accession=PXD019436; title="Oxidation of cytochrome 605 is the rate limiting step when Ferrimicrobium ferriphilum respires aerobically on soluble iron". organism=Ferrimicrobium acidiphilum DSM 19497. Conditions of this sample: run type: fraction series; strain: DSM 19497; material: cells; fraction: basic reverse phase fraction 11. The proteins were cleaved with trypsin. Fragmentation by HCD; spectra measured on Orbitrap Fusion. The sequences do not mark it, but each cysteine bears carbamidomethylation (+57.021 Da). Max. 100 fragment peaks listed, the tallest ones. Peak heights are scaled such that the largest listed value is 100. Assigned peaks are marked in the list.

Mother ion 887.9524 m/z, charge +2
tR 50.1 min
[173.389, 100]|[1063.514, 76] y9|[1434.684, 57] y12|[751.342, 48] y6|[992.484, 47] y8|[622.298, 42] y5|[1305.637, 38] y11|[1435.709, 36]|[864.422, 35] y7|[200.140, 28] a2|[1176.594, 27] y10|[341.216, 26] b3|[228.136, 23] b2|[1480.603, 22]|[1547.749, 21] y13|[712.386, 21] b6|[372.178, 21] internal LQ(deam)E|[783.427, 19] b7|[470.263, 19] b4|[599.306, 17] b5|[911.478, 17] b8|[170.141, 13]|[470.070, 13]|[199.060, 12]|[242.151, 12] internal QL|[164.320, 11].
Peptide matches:
#1 NLLQ(deam)ELAQLEGEFNR [0.99]
Modifications: deamidation on Q4
Formula: C77H123N21O27
Theoretical neutral mass: 1773.8897 Da
Precursor error: +0.3 ppm
Matched intensity: 74%
Taxon: Ferrimicrobium acidiphilum
Neutral mass: 1773.890 Da
Stretches of unproven order: N1-L2, G11-R15